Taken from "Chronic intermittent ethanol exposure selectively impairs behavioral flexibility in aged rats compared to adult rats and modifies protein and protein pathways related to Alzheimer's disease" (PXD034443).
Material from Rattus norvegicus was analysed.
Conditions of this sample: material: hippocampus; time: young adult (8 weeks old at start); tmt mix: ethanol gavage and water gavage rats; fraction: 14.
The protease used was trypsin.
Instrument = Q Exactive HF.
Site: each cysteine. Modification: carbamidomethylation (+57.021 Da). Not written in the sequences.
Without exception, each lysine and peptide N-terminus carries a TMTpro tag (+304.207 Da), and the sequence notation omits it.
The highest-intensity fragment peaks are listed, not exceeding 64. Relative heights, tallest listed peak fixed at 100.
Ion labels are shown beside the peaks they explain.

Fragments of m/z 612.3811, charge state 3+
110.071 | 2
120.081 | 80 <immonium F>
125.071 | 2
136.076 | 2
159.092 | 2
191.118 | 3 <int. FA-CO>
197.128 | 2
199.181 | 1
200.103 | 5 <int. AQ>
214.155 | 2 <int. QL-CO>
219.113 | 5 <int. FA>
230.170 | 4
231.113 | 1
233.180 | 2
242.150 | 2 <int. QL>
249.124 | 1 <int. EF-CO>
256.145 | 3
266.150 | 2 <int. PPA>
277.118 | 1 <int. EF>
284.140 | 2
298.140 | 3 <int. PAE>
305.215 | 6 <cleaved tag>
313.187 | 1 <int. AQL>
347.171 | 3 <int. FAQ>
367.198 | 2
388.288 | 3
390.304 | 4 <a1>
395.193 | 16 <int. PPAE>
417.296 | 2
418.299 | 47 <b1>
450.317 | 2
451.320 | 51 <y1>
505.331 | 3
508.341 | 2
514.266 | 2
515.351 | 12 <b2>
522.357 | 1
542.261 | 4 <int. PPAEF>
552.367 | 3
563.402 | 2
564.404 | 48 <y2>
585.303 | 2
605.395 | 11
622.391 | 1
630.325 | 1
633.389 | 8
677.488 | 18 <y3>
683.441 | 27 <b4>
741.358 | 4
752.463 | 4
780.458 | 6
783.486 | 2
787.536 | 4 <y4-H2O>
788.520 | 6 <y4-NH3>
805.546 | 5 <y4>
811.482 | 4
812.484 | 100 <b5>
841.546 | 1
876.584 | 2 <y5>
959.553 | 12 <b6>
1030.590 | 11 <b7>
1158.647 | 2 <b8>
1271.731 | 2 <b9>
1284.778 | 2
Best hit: LPPAEFAQLIK
Confidence in the match: 99%
Also possible: none found
Theoretical neutral mass: 1834.1214 Da | Share of listed intensity explained: 84% | Bond coverage: 9 of 10 | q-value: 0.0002 | Precursor neutral mass: 1834.121 Da | Residues whose order the peaks leave open: P3-A4